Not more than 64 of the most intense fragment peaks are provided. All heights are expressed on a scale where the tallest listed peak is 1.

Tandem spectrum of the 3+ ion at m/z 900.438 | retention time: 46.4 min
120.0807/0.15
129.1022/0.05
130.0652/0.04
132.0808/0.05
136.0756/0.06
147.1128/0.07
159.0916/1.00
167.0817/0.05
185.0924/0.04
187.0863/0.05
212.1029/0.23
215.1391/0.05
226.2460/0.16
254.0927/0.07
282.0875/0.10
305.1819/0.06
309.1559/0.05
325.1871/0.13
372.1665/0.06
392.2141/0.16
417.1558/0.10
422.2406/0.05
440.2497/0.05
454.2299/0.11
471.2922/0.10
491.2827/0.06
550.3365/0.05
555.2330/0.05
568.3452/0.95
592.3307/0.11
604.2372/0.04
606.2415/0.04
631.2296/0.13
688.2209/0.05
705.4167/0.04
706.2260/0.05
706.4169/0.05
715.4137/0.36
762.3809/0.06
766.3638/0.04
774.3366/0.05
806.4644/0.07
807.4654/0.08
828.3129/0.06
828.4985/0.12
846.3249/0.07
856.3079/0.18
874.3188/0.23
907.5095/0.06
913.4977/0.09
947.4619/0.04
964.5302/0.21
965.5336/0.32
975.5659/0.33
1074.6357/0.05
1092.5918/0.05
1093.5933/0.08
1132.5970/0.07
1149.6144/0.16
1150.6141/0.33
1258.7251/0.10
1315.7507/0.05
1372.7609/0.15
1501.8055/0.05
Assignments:
147.11 → y1
471.29 → y4
568.35 → y5
715.41 → y6
828.50 → y7
975.57 → y8
1074.64 → y9
1258.73 → y11
1315.75 → y12
1372.76 → y13
1501.81 → y14
913.50 → y17^2
555.23 → b4
706.23 → b5
874.32 → b7
129.10 → y1-H2O
688.22 → b5-H2O
856.31 → b7-H2O
846.32 → a7
212.10 → int GGP
309.16 → int PPN
325.19 → int PNL
417.16 → int HKC[Trioxidation]
422.24 → int PPNI
454.23 → int PNLE
120.08 → immonium F
Top candidate: EC[Carbamidomethyl]HKC[Trioxidation]PAPNLEGGPSVFIFPPNIK
Probability correct: 0.90
Runners-up: n/a
PTMs: carbamidomethylation on C2 and trioxidation on C5; Bonds covered: 14 of 23

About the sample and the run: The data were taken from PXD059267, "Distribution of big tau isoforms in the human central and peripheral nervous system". The biological material was derived from Homo sapiens. Proteolytic enzyme: trypsin. Precursors were fragmented using HCD; instrument: Orbitrap Exploris 480.